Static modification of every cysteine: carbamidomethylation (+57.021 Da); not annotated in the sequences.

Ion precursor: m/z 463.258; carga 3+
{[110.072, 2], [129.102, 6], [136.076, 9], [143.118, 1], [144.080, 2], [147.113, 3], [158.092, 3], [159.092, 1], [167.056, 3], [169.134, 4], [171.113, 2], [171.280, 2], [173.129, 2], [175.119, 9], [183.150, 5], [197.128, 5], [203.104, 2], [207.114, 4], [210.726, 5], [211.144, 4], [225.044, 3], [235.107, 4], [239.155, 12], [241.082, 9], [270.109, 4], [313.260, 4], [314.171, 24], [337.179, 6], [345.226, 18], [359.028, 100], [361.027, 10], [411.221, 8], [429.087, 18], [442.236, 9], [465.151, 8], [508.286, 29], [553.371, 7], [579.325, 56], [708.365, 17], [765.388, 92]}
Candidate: IAEIPVGEAYLGR (0.99)
Molecular formula: C63H102N16O19
Calculated mass: 1386.7507 Da
Intensity explained: 57%
Protein's organism: Chlamydomonas reinhardtii
What each peak is:
765.388,y7+
579.325,y5+
508.286,y4+
314.171,b3+
345.226,y3+
708.365,y6+
175.119,y1+
136.076,imm Y
411.221,AEIP internal
183.150,IP-CO internal
197.128,PV internal
207.114,AY-CO internal
169.134,PV-CO internal
235.107,AY internal
211.144,IP internal
158.092,y1-NH3+
171.113,LG internal
143.118,LG-CO internal

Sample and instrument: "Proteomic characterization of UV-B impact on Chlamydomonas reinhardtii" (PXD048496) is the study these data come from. Derived from Chlamydomonas reinhardtii. Sample details: material: cells, membrane-enriched pellet; treatment: control (UV-B blocked); time: 16 h; medium: High Salt Medium. The digestion used trypsin. For these measurements the instrument was Q Exactive HF.